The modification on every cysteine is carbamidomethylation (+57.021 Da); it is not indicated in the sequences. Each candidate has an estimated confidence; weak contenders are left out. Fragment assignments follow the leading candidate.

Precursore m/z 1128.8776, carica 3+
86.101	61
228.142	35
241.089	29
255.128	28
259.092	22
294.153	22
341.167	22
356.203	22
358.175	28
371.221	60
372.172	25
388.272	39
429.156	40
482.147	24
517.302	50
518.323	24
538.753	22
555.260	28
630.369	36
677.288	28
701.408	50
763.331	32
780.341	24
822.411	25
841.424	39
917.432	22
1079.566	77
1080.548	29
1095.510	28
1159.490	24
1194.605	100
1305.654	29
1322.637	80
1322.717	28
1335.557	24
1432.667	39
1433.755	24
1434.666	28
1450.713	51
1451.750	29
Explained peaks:
517.302 y4
701.408 y6
780.341 b7
1079.566 y10
1194.605 y11
1305.654 y12-NH3
1322.637 y12
1335.557 b12-NH3
1450.713 y13
First choice: INSCFSANTVEEIIENLQQDGSSFALEQLK (0.60)
Observed mass: 3383.611 Da

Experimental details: Origin (species): Homo sapiens. Recorded for this sample: material: induced pluripotent stem cells; strain: 32R1-P32. Protease used: trypsin. Recorded on TripleTOF 5600.